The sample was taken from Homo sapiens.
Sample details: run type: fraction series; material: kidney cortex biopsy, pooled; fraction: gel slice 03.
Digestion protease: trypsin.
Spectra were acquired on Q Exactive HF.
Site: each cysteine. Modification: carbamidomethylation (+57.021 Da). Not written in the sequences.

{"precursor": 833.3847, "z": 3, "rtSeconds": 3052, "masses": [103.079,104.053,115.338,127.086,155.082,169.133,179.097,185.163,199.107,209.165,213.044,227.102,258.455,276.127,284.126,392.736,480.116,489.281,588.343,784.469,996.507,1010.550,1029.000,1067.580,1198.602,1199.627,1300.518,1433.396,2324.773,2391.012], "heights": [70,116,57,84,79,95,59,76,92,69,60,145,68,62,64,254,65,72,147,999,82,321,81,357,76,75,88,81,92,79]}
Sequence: MDGLEEAHGMSAAMGPEPVVQSVR
Chance of being right: 0.90
PTMs: none | Calculated monoisotopic mass: 2497.1400 Da | Precursor error: -3.1 ppm | Bond coverage: 6 of 23 | Organism: Homo sapiens | Neutral mass: 2497.132 Da
Identified fragments: y(7) at 784.469 | y(10) at 1067.580 | y(9) at 1010.550 | y(7)^2+ at 392.736 | y(5) at 588.343 | PE internal at 227.102 | immonium M at 104.053 | PE-CO internal at 199.107 | b(13) at 1300.518 | GP-CO internal at 127.086 | GP internal at 155.082 | y(11) at 1198.602 | y(4) at 489.281